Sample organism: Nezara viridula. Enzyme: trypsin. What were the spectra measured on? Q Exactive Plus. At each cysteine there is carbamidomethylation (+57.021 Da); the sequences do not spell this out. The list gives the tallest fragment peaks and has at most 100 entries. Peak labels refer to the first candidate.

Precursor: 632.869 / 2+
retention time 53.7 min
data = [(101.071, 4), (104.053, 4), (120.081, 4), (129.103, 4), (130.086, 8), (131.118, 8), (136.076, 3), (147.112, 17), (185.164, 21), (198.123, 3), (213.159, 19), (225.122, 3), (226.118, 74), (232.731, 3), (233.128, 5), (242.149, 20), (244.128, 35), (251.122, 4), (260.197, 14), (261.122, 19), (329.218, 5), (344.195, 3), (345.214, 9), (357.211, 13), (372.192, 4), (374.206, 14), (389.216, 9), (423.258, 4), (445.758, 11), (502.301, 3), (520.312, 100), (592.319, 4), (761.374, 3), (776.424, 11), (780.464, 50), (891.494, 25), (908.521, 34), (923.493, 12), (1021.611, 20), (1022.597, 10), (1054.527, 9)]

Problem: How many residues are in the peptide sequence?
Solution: Its length is 11 residues.

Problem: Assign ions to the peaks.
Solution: y(4) 520.312; b(3)-H2O 226.118; y(6) 780.464; b(3) 244.128; y(7) 908.521; y(7)-NH3 891.494; int(VL-CO) 185.164; y(8) 1021.611; int(LQ) 242.149; int(PY) 261.122; int(VL) 213.159; y(1) 147.112; int(LPY) 374.206; y(2) 260.197; b(4) 357.211; int(LQF) 389.216; y(1)-NH3 130.086; a(4) 329.218; int(PY-CO) 233.128; y(1)-H2O 129.103; imm F 120.081; y(3) 423.258; imm Q 101.071; imm Y 136.076; y(4)-H2O 502.301

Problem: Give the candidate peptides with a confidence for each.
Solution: GSVLQFLPYIK (prob. 0.99)

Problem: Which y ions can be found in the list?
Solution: y1, y2, y3, y4, y6, y7 and y8.

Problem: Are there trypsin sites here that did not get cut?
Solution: No missed cleavages.

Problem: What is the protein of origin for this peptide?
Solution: Inosine-5'-monophosphate dehydrogenase (NEZAVI_LOCUS9693, A0A9P0HED6), residues 449 to 459 (shared; other genes: 1).